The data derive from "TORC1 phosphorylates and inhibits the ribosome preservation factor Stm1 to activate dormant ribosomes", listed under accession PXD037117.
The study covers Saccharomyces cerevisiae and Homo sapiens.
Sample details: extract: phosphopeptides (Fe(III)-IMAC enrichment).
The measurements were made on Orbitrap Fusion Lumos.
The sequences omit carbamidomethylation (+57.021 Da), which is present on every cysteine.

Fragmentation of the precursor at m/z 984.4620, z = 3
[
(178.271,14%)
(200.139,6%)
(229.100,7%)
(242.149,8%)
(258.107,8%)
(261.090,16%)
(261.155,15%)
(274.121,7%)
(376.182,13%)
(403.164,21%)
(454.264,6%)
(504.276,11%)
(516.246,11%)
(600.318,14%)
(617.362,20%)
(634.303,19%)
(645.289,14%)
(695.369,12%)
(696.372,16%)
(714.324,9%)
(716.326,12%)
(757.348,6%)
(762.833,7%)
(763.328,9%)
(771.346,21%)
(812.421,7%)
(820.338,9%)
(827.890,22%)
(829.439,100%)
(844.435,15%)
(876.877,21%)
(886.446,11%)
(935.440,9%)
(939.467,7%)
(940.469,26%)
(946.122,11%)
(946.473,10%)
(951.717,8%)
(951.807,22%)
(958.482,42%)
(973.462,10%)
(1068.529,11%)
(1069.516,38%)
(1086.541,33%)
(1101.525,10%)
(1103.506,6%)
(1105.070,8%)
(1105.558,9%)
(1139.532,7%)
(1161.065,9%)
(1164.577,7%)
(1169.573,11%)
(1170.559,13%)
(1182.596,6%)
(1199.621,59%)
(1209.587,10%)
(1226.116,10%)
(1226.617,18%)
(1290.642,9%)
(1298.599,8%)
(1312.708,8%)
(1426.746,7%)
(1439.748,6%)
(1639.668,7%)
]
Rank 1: AAMELEAKEQS(ph)QENILQEPDLKDNK
Conf.: 99%
Other possibilities: none
Mods: phosphorylation on S11
Theoretical neutral mass: 2950.3631 Da
Precursor error: +0.4 ppm
Bond coverage: 17 of 24
Precursor neutral mass: 2950.364 Da
Residues the ladder does not order: A1-M3, K8-E9, S11-E13, P19-D20, N24-K25
Peak labels: 200.14: AK internal; 242.15: LQ internal; 258.11: EQ internal; 261.09: ME internal; 261.16: y2; 274.12: b3; 376.18: y3; 403.16: b4; 454.26: PDLK internal; 504.28: y4; 516.25: b5; 600.32: y10^2; 617.36: y5; 645.29: b6; 714.32: b13-H3PO4^2; 716.33: b7; 771.35: b14-H3PO4^2; 820.34: b14^2; 827.89: b15-H3PO4^2; 829.44: y7; 876.88: b15^2; 940.47: y8-H2O; 951.81: parent-H3PO4^3; 958.48: y8; 973.46: b9; 1068.53: y9-H2O; 1069.52: y9-NH3; 1086.54: y9; 1101.53: b10; 1169.57: y20-H3PO4^2; 1182.60: y10-NH3; 1199.62: y10; 1226.12: y21-H3PO4^2; 1226.62: y21-H3PO4^2 13C; 1290.64: y22-H3PO4^2; 1298.60: b12-H3PO4; 1312.71: y11; 1426.75: y12; 1639.67: b14